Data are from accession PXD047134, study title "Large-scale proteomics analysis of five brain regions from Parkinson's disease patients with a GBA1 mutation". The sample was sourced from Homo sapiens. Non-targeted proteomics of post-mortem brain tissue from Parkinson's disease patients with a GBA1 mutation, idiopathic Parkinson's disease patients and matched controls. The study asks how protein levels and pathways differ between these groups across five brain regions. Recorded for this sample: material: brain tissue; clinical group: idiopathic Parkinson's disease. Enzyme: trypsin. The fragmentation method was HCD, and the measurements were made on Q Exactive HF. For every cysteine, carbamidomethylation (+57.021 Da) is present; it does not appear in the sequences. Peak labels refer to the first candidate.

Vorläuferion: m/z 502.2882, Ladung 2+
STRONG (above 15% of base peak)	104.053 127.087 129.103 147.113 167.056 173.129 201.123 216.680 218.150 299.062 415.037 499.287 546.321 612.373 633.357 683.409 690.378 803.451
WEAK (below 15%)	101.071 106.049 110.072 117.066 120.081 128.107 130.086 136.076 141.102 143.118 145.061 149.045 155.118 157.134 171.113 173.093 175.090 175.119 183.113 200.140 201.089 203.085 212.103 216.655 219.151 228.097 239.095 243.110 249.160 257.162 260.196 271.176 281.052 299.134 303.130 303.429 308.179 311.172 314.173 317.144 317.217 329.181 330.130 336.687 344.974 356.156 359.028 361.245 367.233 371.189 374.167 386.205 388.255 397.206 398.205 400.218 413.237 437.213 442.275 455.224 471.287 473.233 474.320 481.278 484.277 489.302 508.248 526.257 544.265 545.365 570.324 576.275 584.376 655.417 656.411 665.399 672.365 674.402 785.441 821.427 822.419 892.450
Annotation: y1+ 147.113, y2+ 260.196, y3+ 361.245, y5+ 545.365, y6+ 674.402, y7+ 803.451, b2+ 201.123, y1-H2O+ 129.103, y1-NH3+ 130.086, y7-H2O+ 785.441, b2-H2O+ 183.113, a2+ 173.129, internal-EAL 314.173, internal-EEA 330.130
Best candidate: TVEEALTIK (99%)
Modifications: none | Monoisotopic mass: 1002.5597 Da | Precursor mass error: +2.1 ppm | Share of listed intensity explained: 24% | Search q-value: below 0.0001 | Organism: Homo sapiens | Observed mass: 1002.562 Da | Residues whose order the peaks leave open: T1-V2, A5-L6
Probably mixed in: KAEIGIAMGSGTAVAK/3 at m/z 501.95, with b2+ 200.140, y2+ 218.150, y3+ 317.217, b3+ 329.181, y4+ 388.255, y5+ 489.302, b5+ 499.287, y6+ 546.321, b6+ 612.373, y7+ 633.357, b7+ 683.409, y8+ 690.378, y10+ 892.450